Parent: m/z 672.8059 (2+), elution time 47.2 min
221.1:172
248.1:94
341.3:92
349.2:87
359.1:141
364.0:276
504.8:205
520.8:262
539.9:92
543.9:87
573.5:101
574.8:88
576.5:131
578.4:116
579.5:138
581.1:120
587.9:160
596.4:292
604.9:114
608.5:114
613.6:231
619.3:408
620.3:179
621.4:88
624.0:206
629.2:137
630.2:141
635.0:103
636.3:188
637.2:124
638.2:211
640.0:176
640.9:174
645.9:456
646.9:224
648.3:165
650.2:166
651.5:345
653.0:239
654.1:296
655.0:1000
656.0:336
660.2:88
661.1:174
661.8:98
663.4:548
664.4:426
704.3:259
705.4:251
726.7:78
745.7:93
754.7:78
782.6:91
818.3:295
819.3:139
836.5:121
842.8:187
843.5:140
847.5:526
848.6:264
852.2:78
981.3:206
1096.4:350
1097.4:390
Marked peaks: y2 +TK = 248.1, y7 = 704.3, y8 +N = 818.3, y9 +Y = 981.3, y10 +D = 1096.4, b3 +TFD = 364.0, b10 = 1097.4, y3-18 = 359.1, y6-17 = 630.2, b5-17 = 624.0, b8-17 = 852.2, a2 = 221.1, precursor-18^2 = 663.4, y8+i = 819.3
First choice: TFDYNGGNVETK (high)
Modified residues: none | Calculated mass: 1343.5994 Da | Precursor mass error: -1.6 ppm | Share of listed intensity explained: 25% | Cleavages seen: 5 of 11 | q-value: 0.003 | Protein match: Uncharacterized protein (A0A220K8M7) | Residues the ladder does not order: T1-F2, G6-E10, T11-K12

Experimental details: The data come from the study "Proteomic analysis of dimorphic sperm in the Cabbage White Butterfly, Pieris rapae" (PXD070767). The sample comes from Pieris rapae rapae. The sample: health: wild-caught adult male. Proteolysis was carried out with trypsin. The instrument was Orbitrap Fusion Lumos, and the fragmentation method was CID. Fragments were measured at unit resolution, so match them within 0.5 m/z.